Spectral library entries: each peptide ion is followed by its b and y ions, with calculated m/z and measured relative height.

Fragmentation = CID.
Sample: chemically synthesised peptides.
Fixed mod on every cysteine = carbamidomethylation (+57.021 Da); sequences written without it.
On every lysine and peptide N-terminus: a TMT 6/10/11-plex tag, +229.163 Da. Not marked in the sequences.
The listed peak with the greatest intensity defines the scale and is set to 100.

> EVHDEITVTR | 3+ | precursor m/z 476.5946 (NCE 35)
175.119 6 y1
276.167 5 y2
298.174 26 b3^2
355.687 59 b4^2
359.213 16 b1
359.708 2 y6^2
375.235 9 y3
417.222 1 y7^2
420.208 100 b5^2
458.281 25 b2
485.751 2 y8^2
527.274 5 b7^2
535.285 18 y9^2
589.367 33 y5
595.340 14 b3
627.332 4 b9^2
710.367 2 b4
718.409 21 y6
833.436 20 y7
839.410 2 b5

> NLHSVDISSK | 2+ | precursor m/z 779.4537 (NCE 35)
344.213 26 b1
376.276 81 y1
439.263 7 y6^2
448.245 11 b6^2
457.297 30 b2
463.308 19 y2
504.787 15 b7^2
548.303 7 b8^2
550.340 30 y3
551.309 22 y8^2
591.819 11 b9^2
594.356 33 b3
607.851 22 y9^2
663.424 100 y4
681.388 26 b4
877.519 30 y6
895.484 67 b6
964.551 56 y7
1008.568 15 b7
1095.600 7 b8
1101.610 44 y8
1182.632 26 b9
1214.694 37 y9

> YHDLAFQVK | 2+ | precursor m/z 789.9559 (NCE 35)
375.739 2 y4^2
376.276 32 y1
379.705 1 b4^2
393.234 20 b1
415.224 2 b5^2
475.344 18 y2
488.758 1 b6^2
530.292 15 b2
552.787 2 b7^2
593.843 9 y8^2
602.322 3 b8^2
603.403 18 y3
645.319 100 b3
750.471 38 y4
758.403 31 b4
821.508 30 y5
829.441 28 b5
934.592 81 y6
976.509 17 b6
1049.619 25 y7
1104.568 19 b7
1186.678 25 y8
1203.636 19 b8

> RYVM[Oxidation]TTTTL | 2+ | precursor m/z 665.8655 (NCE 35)
499.271 17 b6^2
549.794 67 b7^2
600.318 100 b8^2
648.403 17 b3
1098.582 17 b7

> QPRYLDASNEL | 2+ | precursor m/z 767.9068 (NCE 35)
358.229 12 b1
444.269 3 b5^2
501.782 83 b6^2
533.257 2 y5
537.301 6 b7^2
580.817 4 b8^2
589.296 4 y10^2
611.383 3 b3
637.838 18 b9^2
648.284 1 y6
702.359 100 b10^2
761.368 1 y7
774.446 1 b4
887.530 4 b5
1002.557 11 b6
1073.594 4 b7
1160.626 4 b8
1177.585 20 y10
1274.669 2 b9

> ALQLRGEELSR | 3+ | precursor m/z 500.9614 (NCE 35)
175.119 14 y1
262.151 4 y2
301.207 9 b1
375.235 29 y3
406.271 34 b5^2
414.291 17 b2
423.725 3 y7^2
434.782 9 b6^2
480.267 21 y8^2
504.278 6 y4
542.350 34 b3
544.296 4 y9^2
563.825 100 b8^2
600.838 16 y10^2
620.367 53 b9^2
633.320 6 y5
655.434 13 b4
663.883 43 b10^2
690.342 43 y6
811.535 1 b5

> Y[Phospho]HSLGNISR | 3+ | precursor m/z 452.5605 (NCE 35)
131.579 1 y2^2
175.119 10 y1
245.143 1 y4^2
262.151 10 y2
305.633 50 b2^2
330.195 5 y6^2
349.149 46 b3^2
373.711 8 y7^2
375.235 10 y3
405.691 20 b4^2
434.202 36 b5^2
442.241 6 y8^2
473.200 3 b1
489.278 20 y4
491.223 20 b6^2
546.299 100 y5
547.765 40 b7^2
591.281 9 b8^2
610.259 24 b2
659.383 21 y6
697.291 3 b3
746.416 12 y7

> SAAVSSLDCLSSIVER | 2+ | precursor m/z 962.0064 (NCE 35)
304.162 2 y2
317.202 25 b1
388.239 50 b2
403.230 8 y3
459.276 100 b3
516.314 8 y4
558.345 89 b4
596.306 1 y10^2
603.346 11 y5
639.822 1 y11^2
645.377 40 b5
690.378 20 y6
732.409 30 b6
768.390 1 y14^2
803.462 13 y7
845.493 21 b7
963.493 18 y8
1078.520 38 y9
1120.551 19 b9
1191.604 20 y10
1233.635 13 b10
1278.636 33 y11
1320.667 8 b11
1365.668 78 y12
1407.699 5 b12
1464.736 27 y13
1520.783 4 b13
1535.773 19 y14
1606.811 13 y15
1619.851 5 b14
1748.894 14 b15

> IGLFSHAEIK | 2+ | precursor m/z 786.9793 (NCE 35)
343.254 37 b1
376.276 100 y1
400.276 35 b2
413.753 5 y5^2
442.763 12 b6^2
457.269 7 y6^2
478.282 5 b7^2
489.360 87 y2
513.360 71 b3
530.803 5 y7^2
542.803 32 b8^2
587.345 5 y8^2
599.345 3 b9^2
615.856 34 y9^2
618.402 46 y3
660.428 64 b4
689.440 75 y4
747.460 50 b5
826.498 52 y5
884.519 39 b6
913.530 70 y6
955.556 29 b7
1060.599 73 y7
1084.599 72 b8
1173.683 11 y8
1197.683 67 b9
1230.704 69 y9

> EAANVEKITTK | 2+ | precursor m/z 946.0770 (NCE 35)
359.213 24 b1
376.276 90 y1
430.250 15 b2
477.323 9 y2
501.287 31 b3
524.860 17 y5^2
578.371 36 y3
589.381 4 y6^2
600.853 9 b7^2
615.330 41 b4
638.916 16 y7^2
657.395 22 b8^2
691.455 45 y4
695.937 16 y8^2
707.919 23 b9^2
714.398 34 b5
731.456 40 y9^2
758.443 70 b10^2
766.974 100 y10^2
843.441 36 b6
1048.713 34 y5
1177.756 26 y6
1200.699 43 b7
1276.824 26 y7
1313.783 55 b8
1390.867 18 y8
1414.831 12 b9
1461.904 20 y9
1515.878 15 b10
1532.941 34 y10

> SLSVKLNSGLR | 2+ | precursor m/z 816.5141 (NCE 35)
288.203 3 y2
317.202 26 b1
345.224 10 y3
430.286 28 b2
432.257 14 y4
487.326 14 b5^2
508.824 11 y7^2
517.318 34 b3
543.868 6 b6^2
546.299 20 y5
558.359 10 y8^2
600.889 18 b7^2
601.875 17 y9^2
616.387 11 b4
644.405 20 b8^2
658.417 34 y10^2
659.383 48 y6
672.916 27 b9^2
729.458 100 b10^2
973.645 35 b5
1016.641 36 y7
1086.729 22 b6
1115.710 29 y8
1200.772 19 b7
1202.742 45 y9
1287.804 13 b8
1315.826 25 y10
1344.825 11 b9
1457.909 51 b10

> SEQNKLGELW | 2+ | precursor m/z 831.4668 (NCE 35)
317.202 3 b1
318.181 1 y2
446.245 5 b2
447.224 2 y3
523.306 12 b5^2
574.303 3 b3
579.848 20 b6^2
608.359 13 b7^2
608.848 5 y8^2
617.329 1 y5
672.880 90 b8^2
673.369 39 y9^2
688.346 5 b4
729.422 100 b9^2
974.587 5 y6
1045.604 3 b5
1088.630 3 y7
1158.688 1 b6
1216.689 5 y8
1344.752 2 b8
1345.731 3 y9